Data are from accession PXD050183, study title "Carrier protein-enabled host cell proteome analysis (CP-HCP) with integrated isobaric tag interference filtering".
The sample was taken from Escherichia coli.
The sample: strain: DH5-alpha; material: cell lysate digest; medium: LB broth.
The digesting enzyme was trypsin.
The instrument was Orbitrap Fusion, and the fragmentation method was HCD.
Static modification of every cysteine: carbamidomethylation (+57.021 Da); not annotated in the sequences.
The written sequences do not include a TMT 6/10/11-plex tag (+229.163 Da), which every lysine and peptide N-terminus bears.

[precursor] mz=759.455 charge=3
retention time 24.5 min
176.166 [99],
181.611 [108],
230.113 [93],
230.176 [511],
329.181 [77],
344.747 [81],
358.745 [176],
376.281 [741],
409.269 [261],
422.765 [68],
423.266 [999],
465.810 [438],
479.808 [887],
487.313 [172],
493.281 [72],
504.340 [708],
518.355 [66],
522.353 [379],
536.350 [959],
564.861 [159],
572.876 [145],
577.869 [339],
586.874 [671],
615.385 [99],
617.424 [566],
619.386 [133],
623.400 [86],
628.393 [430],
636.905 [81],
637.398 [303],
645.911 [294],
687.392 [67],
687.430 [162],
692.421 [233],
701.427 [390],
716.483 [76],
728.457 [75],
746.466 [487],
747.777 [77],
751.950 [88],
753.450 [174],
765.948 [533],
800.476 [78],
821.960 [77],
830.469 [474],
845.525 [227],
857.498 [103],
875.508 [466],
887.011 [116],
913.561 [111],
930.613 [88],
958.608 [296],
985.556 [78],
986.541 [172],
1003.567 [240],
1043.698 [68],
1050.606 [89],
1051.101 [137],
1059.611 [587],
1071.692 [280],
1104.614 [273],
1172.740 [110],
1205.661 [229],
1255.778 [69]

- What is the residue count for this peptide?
  It has 13 residues.

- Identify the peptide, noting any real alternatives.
  1. KEELLTTQEELQK (very high, 99%)

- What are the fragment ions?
  358.745 b2++, 376.281 y1, 423.266 b3++, 479.808 b4++, 487.313 y2-NH3, 493.281 y6-H2O++, 504.340 y2, 536.350 b5++, 577.869 b6-H2O++, 586.874 b6++, 617.424 y3, 628.393 b7-H2O++, 637.398 b7++, 692.421 b8-H2O++, 701.427 b8++, 716.483 b2, 728.457 y4-H2O, 746.466 y4, 753.450 prec-H2O+++, 765.948 b9++, 821.960 b10-NH3++, 830.469 b10++, 845.525 b3, 857.498 y5-H2O, 875.508 y5, 887.011 b11++, 930.613 a4, 958.608 b4, 985.556 y6-H2O, 986.541 y6-NH3, 1003.567 y6, 1043.698 a5, 1071.692 b5, 1104.614 y7, 1172.740 b6, 1205.661 y8, 1255.778 b7-H2O

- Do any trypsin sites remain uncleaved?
  The missed-cleavage count is 1, with no cut after K1.

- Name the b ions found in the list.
  b2, b3, b4, b5, b6, b7, b8, b9, b10 and b11.